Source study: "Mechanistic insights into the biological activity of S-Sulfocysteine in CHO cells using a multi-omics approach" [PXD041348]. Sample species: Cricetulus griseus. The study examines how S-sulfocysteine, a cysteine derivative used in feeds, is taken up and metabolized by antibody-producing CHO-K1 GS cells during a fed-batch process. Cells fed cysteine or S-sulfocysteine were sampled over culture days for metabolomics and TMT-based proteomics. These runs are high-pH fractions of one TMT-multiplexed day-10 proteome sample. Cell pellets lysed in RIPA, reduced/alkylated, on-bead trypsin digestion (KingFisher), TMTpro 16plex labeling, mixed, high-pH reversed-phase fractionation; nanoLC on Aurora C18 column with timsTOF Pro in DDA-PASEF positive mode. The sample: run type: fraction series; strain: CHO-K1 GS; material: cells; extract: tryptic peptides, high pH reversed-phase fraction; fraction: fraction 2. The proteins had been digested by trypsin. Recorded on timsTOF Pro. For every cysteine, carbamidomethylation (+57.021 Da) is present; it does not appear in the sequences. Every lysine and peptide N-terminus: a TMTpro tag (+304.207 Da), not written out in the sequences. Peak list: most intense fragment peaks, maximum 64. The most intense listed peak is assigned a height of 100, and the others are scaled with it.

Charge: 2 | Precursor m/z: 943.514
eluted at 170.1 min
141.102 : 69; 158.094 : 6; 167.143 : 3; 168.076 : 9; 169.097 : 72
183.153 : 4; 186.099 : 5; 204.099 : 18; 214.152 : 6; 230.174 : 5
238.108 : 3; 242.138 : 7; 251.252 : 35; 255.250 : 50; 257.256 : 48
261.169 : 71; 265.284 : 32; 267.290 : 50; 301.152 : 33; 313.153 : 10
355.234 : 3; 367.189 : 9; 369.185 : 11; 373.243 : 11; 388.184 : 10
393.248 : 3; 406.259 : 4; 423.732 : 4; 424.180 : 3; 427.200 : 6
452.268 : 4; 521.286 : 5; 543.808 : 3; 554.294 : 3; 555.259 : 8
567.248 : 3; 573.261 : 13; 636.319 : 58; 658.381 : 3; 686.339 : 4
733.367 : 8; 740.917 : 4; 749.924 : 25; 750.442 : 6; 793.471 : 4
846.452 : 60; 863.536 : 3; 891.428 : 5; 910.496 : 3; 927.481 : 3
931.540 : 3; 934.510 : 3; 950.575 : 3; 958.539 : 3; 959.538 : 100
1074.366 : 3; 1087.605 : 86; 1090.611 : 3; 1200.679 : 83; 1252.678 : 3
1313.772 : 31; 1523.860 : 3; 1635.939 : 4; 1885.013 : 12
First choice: TDDPLLQLLQGSPAN
Confidence: secure, 99%
Modifications: only the fixed ones | Calculated monoisotopic mass: 1885.0117 Da | Matched intensity: 59% | Protein's organism: Cricetulus griseus | Neutral mass: 1885.013 Da | Peptide ends: one end was not made by the enzyme
Ion assignments:
141.102 : 69 = internal PA-CO; 158.094 : 6 = none; 167.143 : 3 = none; 168.076 : 9 = none; 169.097 : 72 = internal PA
183.153 : 4 = none; 186.099 : 5 = none; 204.099 : 18 = y2; 214.152 : 6 = none; 230.174 : 5 = none
238.108 : 3 = none; 242.138 : 7 = none; 251.252 : 35 = none; 255.250 : 50 = none; 257.256 : 48 = none
261.169 : 71 = none; 265.284 : 32 = none; 267.290 : 50 = none; 301.152 : 33 = y3; 313.153 : 10 = internal GSPA
355.234 : 3 = internal LLQ; 367.189 : 9 = none; 369.185 : 11 = none; 373.243 : 11 = none; 388.184 : 10 = y4
393.248 : 3 = none; 406.259 : 4 = b1; 423.732 : 4 = none; 424.180 : 3 = none; 427.200 : 6 = y5-H2O
452.268 : 4 = none; 521.286 : 5 = b2; 543.808 : 3 = none; 554.294 : 3 = none; 555.259 : 8 = y6-H2O
567.248 : 3 = none; 573.261 : 13 = y6; 636.319 : 58 = b3; 658.381 : 3 = none; 686.339 : 4 = y7
733.367 : 8 = b4; 740.917 : 4 = none; 749.924 : 25 = none; 750.442 : 6 = none; 793.471 : 4 = none
846.452 : 60 = b5; 863.536 : 3 = none; 891.428 : 5 = none; 910.496 : 3 = none; 927.481 : 3 = y9
931.540 : 3 = a6; 934.510 : 3 = precursor-H2O²⁺; 950.575 : 3 = none; 958.539 : 3 = none; 959.538 : 100 = b6
1074.366 : 3 = none; 1087.605 : 86 = b7; 1090.611 : 3 = none; 1200.679 : 83 = b8; 1252.678 : 3 = none
1313.772 : 31 = b9; 1523.860 : 3 = none; 1635.939 : 4 = none; 1885.013 : 12 = none